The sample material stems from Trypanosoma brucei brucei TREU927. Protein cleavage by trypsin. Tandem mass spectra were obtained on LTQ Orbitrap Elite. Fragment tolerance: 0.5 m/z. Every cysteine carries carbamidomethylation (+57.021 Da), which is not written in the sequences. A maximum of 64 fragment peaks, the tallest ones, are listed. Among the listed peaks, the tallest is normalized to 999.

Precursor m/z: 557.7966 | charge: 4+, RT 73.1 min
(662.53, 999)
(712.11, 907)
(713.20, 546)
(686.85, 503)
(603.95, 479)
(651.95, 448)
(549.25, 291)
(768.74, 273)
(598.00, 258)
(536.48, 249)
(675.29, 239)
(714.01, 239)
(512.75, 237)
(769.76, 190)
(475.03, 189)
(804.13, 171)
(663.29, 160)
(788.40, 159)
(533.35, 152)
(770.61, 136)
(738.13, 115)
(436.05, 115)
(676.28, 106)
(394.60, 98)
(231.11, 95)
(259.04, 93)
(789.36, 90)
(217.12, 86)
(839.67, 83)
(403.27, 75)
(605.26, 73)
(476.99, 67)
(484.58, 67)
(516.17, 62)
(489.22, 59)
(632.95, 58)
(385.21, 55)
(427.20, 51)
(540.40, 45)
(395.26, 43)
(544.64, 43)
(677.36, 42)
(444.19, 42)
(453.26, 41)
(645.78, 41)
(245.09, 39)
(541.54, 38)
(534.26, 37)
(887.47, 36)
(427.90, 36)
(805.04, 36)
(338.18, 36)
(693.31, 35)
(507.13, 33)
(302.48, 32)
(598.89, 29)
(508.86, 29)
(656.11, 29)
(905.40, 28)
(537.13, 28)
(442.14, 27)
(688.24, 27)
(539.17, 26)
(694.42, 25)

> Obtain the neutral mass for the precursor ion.
Mass (neutral) 2227.157 Da, computed as (m/z − 1.00728) × 4.

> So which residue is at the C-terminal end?
Arginine (R)

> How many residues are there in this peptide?
Residues: 20.

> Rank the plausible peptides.
QFGSMAALVEELVIHASNRR
Certainty: almost certain, 99%

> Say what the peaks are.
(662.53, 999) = y11^2
(712.11, 907) = y12^2
(713.20, 546) = unknown
(686.85, 503) = unknown
(603.95, 479) = y16^3
(651.95, 448) = y18^3
(549.25, 291) = unknown
(768.74, 273) = y13^2
(598.00, 258) = y10^2
(536.48, 249) = y14^3
(675.29, 239) = b7-H2O
(714.01, 239) = unknown
(512.75, 237) = y13^3
(769.76, 190) = unknown
(475.03, 189) = y12^3
(804.13, 171) = y14^2
(663.29, 160) = unknown
(788.40, 159) = b8-H2O
(533.35, 152) = y9^2 or b5-H2O
(770.61, 136) = unknown
(738.13, 115) = unknown
(436.05, 115) = unknown
(676.28, 106) = unknown
(394.60, 98) = unknown
(231.11, 95) = unknown
(259.04, 93) = b2-NH3
(789.36, 90) = b8-H2O isotope
(217.12, 86) = unknown
(839.67, 83) = y15^2
(403.27, 75) = unknown
(605.26, 73) = b6-NH3
(476.99, 67) = unknown
(484.58, 67) = unknown
(516.17, 62) = unknown
(489.22, 59) = unknown
(632.95, 58) = unknown
(385.21, 55) = unknown
(427.20, 51) = unknown
(540.40, 45) = unknown
(395.26, 43) = unknown
(544.64, 43) = unknown
(677.36, 42) = unknown
(444.19, 42) = unknown
(453.26, 41) = unknown
(645.78, 41) = unknown
(245.09, 39) = unknown
(541.54, 38) = unknown
(534.26, 37) = unknown
(887.47, 36) = b9-H2O
(427.90, 36) = unknown
(805.04, 36) = unknown
(338.18, 36) = unknown
(693.31, 35) = b7
(507.13, 33) = unknown
(302.48, 32) = unknown
(598.89, 29) = unknown
(508.86, 29) = unknown
(656.11, 29) = unknown
(905.40, 28) = b9
(537.13, 28) = unknown
(442.14, 27) = unknown
(688.24, 27) = unknown
(539.17, 26) = unknown
(694.42, 25) = unknown